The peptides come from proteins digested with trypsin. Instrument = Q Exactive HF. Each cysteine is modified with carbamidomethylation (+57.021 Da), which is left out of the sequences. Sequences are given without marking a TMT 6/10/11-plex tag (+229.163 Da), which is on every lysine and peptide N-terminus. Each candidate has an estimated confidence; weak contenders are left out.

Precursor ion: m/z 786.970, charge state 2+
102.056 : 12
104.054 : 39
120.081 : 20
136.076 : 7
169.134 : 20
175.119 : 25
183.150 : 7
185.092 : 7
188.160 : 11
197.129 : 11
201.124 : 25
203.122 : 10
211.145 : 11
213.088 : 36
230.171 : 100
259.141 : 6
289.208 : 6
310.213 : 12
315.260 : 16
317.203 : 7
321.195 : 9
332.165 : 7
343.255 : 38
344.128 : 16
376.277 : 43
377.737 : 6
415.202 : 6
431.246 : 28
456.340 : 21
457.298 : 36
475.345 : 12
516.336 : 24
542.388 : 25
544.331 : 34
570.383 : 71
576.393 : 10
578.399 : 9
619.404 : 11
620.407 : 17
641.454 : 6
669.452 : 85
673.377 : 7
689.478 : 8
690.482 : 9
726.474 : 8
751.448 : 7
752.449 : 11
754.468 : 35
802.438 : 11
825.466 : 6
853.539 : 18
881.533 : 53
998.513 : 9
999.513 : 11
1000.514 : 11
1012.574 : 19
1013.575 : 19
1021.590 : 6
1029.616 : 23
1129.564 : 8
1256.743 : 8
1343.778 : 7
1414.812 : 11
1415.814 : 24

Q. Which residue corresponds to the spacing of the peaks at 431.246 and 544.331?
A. That is a gap of 113.085, so it matches leucine or isoleucine (L/I) (residue mass 113.084).

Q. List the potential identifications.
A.
1. SGGLPLVLSMLTR (confidence 0.99)

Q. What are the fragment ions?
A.
| m/z | ion |
|---|---|
| 104.054 | M immonium |
| 175.119 | y1 |
| 230.171 | intact tag |
| 259.141 | y2-NH3 |
| 289.208 | a1 |
| 310.213 | int(PLV) |
| 317.203 | b1 |
| 332.165 | int(LSM) |
| 431.246 | b3 |
| 516.336 | a4 |
| 544.331 | b4 |
| 726.474 | a6 |
| 754.468 | b6 |
| 853.539 | b7 |
| 1029.616 | y9 |
| 1256.743 | y12 |

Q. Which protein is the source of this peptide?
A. Ubiquitin carboxyl-terminal hydrolase 9X (Usp9x, P70398), residues 1120 to 1132.

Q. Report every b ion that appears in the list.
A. b1, b3, b4, b6 and b7.

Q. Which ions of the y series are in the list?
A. y1, y9 and y12.